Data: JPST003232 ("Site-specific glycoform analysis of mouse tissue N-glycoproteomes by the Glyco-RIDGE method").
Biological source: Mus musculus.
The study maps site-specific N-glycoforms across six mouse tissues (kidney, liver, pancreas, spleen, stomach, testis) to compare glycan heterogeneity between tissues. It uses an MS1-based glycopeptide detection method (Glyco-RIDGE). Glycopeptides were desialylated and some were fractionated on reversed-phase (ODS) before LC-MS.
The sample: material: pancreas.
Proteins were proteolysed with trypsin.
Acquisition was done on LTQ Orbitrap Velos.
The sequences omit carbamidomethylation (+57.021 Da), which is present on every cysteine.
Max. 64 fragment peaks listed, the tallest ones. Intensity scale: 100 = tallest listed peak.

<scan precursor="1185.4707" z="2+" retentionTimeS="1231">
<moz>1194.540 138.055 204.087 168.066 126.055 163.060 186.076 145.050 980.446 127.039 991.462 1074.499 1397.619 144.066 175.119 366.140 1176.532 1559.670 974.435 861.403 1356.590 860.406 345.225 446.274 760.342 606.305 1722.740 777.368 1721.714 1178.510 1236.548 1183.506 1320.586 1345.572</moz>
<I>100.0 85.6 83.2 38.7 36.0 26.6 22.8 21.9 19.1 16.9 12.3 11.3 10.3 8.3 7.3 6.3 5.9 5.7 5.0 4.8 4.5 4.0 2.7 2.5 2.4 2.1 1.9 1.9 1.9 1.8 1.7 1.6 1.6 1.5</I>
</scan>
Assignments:
mz,ion
138.055,oxonium HexNAc fragment
144.066,oxonium HexNAc fragment
168.066,oxonium HexNAc-2H2O
175.119,y1
186.076,oxonium HexNAc-H2O
204.087,oxonium HexNAc
345.225,y3
366.140,oxonium HexHexNAc
446.274,y4
606.305,y5
760.342,y7-17
777.368,y7
991.462,Y0
1194.540,Y1
1397.619,Y2
1559.670,Y3
1721.714,Y4
Peptide: VDGN(HexNAc2Hex6)CTGLR
Probability correct: 90%
Chemical formula: C90H152N16O55S; Backbone bonds with an ion: 5 of 8; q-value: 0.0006; Observed mass: 2368.927 Da